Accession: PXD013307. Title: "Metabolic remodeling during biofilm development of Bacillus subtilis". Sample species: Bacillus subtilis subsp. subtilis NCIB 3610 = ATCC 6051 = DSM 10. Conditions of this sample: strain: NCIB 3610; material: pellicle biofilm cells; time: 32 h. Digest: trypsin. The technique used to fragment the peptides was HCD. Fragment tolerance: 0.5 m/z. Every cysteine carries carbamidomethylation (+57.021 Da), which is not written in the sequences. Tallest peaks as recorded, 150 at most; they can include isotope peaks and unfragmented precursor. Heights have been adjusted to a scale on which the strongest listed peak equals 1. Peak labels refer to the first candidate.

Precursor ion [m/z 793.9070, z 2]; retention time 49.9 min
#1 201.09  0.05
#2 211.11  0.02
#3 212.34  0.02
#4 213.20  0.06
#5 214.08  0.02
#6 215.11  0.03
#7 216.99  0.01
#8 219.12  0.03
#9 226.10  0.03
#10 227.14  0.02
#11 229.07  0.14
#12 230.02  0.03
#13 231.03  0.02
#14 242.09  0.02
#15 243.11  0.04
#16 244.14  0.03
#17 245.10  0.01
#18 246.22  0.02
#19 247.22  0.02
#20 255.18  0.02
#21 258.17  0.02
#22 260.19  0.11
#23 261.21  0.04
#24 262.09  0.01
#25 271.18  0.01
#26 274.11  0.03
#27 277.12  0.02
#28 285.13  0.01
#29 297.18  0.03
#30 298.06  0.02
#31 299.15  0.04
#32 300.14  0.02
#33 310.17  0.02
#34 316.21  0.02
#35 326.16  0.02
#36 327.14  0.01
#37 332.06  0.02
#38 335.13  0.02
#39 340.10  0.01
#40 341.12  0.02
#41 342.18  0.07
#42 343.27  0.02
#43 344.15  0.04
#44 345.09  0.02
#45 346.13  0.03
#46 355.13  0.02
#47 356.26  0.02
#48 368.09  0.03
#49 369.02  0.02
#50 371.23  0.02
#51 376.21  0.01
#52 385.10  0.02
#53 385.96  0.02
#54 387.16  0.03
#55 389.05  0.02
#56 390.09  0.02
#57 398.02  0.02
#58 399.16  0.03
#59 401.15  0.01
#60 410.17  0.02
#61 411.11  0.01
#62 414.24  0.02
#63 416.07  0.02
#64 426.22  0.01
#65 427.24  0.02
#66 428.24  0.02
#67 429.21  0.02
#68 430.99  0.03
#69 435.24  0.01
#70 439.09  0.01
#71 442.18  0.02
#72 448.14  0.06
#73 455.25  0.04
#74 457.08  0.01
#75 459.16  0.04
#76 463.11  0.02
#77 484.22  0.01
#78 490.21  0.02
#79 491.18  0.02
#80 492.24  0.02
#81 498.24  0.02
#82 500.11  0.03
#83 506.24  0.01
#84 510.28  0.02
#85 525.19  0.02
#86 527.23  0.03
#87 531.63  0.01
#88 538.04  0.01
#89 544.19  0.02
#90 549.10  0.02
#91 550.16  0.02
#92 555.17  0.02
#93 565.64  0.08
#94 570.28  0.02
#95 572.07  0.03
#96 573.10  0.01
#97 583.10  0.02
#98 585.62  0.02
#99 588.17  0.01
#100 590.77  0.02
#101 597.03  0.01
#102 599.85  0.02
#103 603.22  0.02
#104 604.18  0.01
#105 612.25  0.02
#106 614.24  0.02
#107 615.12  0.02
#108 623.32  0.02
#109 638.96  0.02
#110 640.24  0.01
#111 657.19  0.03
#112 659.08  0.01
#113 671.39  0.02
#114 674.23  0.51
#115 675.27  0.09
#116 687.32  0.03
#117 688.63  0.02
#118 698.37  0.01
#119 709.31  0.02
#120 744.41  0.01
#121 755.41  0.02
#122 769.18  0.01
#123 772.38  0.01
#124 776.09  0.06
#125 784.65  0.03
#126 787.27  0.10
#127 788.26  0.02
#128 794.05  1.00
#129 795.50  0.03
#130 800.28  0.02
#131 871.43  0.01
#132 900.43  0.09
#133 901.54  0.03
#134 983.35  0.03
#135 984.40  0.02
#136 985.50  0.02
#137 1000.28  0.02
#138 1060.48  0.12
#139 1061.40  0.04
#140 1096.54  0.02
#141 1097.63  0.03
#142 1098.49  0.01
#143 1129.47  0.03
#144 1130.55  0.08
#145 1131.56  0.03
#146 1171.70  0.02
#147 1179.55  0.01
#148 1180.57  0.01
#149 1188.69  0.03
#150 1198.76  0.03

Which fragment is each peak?
ion	m/z
y2 +CR	335.13
y3 +L	448.14
y5 +PE	674.23
y6 +I	787.27
y7 +L	900.43
y8 +C	1060.48
b2 +VE	229.07
b3 +I	342.18
b4 +G	399.16
b5 +Q	527.23
b6 +C	687.32
b7 +L	800.28
b2-H2O	211.11
b5-NH3	510.28
a2	201.09
y5+i	675.27
y6+i	788.26
y7+i	901.54
y8+i	1061.40

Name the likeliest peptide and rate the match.
VEIGQCLIPELCR (almost certain)

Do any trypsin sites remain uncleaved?
No missed sites.

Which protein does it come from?
SPbeta prophage-derived uncharacterized HTH-type transcriptional regulator YopS (yopS, O34766), residues 4 to 16.